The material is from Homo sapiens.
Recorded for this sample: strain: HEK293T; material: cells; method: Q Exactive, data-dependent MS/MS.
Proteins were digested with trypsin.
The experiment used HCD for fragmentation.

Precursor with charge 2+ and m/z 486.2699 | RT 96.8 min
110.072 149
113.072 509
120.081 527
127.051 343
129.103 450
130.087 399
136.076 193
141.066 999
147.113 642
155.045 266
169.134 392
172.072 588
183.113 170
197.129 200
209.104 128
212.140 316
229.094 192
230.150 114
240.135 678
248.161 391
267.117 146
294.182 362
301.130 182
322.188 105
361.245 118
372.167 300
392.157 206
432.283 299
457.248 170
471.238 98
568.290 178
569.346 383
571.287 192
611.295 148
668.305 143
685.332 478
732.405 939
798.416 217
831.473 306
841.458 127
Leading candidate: (+43.01)-PVYHAITK
Match confidence: secure, 99%
Modifications: carbamylation on the N-terminus
Formula: C45H70N12O12
Theoretical neutral mass: 970.5236 Da
Mass error: +1.7 ppm
Intensity explained: 62%
From protein: U5 small nuclear ribonucleoprotein 200 kDa helicase (SNRNP200, O75643)
Residues: 1545-1552
Protein's organism: Homo sapiens
Interpreted peaks: 141.066 is b1 | 732.405 is y6 | 240.135 is b2 | 147.113 is y1 | 113.072 is a1 | 129.103 is y1-H2O | 130.087 is y1-NH3 | 248.161 is y2 | 569.346 is y5 | 212.140 is a2 | 831.473 is y7 | 372.167 is internal YHA | 432.283 is y4 | 136.076 is immonium Y | 301.130 is internal YH | 110.072 is immonium H | 611.295 is b5 | 209.104 is internal HA | 361.245 is y3 | 230.150 is y2-H2O | 322.188 is internal HAI | 471.238 is internal VYHA